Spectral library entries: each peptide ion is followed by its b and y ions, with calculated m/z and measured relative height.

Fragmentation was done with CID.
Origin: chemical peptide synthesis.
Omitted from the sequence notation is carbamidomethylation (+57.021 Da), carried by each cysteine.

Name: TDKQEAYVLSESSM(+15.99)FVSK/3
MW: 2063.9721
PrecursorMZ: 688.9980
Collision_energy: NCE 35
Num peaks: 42
217.082 2 b2
234.145 21 y2
314.162 1 y5(2+)
333.213 7 y3
345.177 2 b3
357.678 2 y6(2+)
401.194 1 y7(2+)
418.693 4 b7(2+)
465.715 3 y8(2+)
468.227 16 b8(2+)
473.235 3 b4
480.282 18 y4
509.232 8 y9(2+)
524.769 36 b9(2+)
565.774 11 y10(2+)
568.285 20 b10(2+)
602.278 5 b5
615.308 7 y11(2+)
627.317 15 y5
632.806 17 b11(2+)
673.315 6 b6
676.322 23 b12(2+)
696.839 7 y12(2+)
714.349 23 y6
719.838 7 b13(2+)
732.358 4 y13(2+)
793.356 15 b14(2+)
796.879 3 y14(2+)
801.381 35 y7
836.378 12 b7
860.909 4 y15(2+)
866.890 20 b15(2+)
916.425 100 b16(2+)
924.956 5 y16(2+)
930.424 17 y8
935.447 26 b8
959.941 35 b17(2+)
982.469 3 y17(2+)
1017.456 26 y9
1048.531 8 b9
1130.540 6 y10
1135.563 3 b10

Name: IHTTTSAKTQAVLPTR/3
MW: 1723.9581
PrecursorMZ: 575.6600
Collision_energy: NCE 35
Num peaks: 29
175.119 1 y1
251.150 26 b2
352.198 3 b3
356.685 1 b7(2+)
373.219 9 y3
443.261 4 y8(2+)
453.246 3 b4
471.256 3 b9(2+)
486.303 8 y4
507.309 2 y9(2+)
535.285 4 b10(2+)
542.827 17 y10(2+)
554.293 5 b5
585.372 8 y5
586.343 5 y11(2+)
620.338 2 b12(2+)
636.867 10 y12(2+)
641.325 2 b6
656.409 10 y6
676.880 3 b13(2+)
687.391 29 y13(2+)
712.362 3 b7
737.915 100 y14(2+)
775.930 1 b15(2+)
784.468 4 y7
806.444 2 y15(2+)
840.457 3 b8
885.515 4 y8
941.505 2 b9

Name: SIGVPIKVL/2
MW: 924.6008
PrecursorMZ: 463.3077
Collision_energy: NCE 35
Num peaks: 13
201.123 10 b2
231.170 2 y2
258.145 6 b3
357.213 61 b4
359.265 2 y3
397.760 3 b8(2+)
454.266 11 b5
567.350 2 b6
569.402 100 y5
668.471 1 y6
695.445 2 b7
725.492 29 y7
794.513 8 b8

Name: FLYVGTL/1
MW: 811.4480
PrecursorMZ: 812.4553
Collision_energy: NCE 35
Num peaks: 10
233.150 3 y2
261.160 10 b2
290.171 3 y3
389.239 21 y4
424.223 51 b3
523.292 61 b4
552.303 62 y5
580.313 39 b5
665.387 6 y6
681.361 100 b6

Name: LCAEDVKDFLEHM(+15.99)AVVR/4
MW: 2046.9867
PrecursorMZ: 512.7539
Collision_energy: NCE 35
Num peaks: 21
274.122 7 b2
345.159 1 b3
364.697 3 y6(2+)
444.293 3 y4
454.240 3 y11(3+)
466.213 8 b8(2+)
485.761 1 y8(2+)
486.562 2 b12(3+)
487.262 100 y12(3+)
525.605 3 y13(3+)
535.574 2 b13(3+)
559.295 5 y9(2+)
568.619 4 y14(3+)
589.229 15 b5
591.328 5 y5
592.298 94 y15(3+)
616.808 7 y10(2+)
645.641 57 y16(3+)
680.856 3 y11(2+)
730.390 2 y12(2+)
787.903 1 y13(2+)

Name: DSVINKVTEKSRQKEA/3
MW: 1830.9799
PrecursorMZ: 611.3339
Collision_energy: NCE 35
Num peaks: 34
203.066 3 b2
302.135 5 b3
316.180 1 y5(2+)
347.193 6 y3
359.696 2 y6(2+)
378.716 1 b7(2+)
415.219 3 b4
423.743 7 y7(2+)
429.240 2 b8(2+)
475.251 3 y4
488.265 4 y8(2+)
493.761 1 b9(2+)
529.262 5 b5
538.788 21 y9(2+)
557.809 14 b10(2+)
588.323 20 y10(2+)
631.352 2 y5
652.370 11 y11(2+)
657.357 3 b6
679.375 3 b12(2+)
709.392 60 y12(2+)
718.384 10 y6
743.405 3 b13(2+)
756.425 8 b7
765.934 100 y13(2+)
807.452 26 b14(2+)
815.468 31 y14(2+)
846.479 5 y7
857.473 2 b8
858.984 2 y15(2+)
871.973 3 b15(2+)
975.522 2 y8
986.515 4 b9
1076.569 3 y9

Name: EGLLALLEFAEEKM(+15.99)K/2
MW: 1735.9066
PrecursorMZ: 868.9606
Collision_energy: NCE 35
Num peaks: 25
294.148 6 y2
300.155 6 b3
422.243 17 y3
484.277 17 b5
551.286 28 y4
597.361 28 b6
662.844 11 y11(2+)
680.328 22 y5
710.445 22 b7
719.387 28 y12(2+)
751.365 33 y6
775.929 11 y13(2+)
804.439 17 y14(2+)
839.487 22 b8
898.434 61 y7
986.556 17 b9
1027.476 83 y8
1057.593 17 b10
1140.561 100 y9
1186.635 17 b11
1253.645 67 y10
1315.678 22 b12
1324.682 39 y11
1443.773 11 b13
1590.808 11 b14

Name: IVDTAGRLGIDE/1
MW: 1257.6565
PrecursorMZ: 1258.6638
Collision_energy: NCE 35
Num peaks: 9
713.394 5 b7
759.400 2 y7
826.478 1 b8
830.437 2 y8
883.500 1 b9
931.484 61 y9
996.584 4 b10
1046.511 4 y10
1111.611 100 b11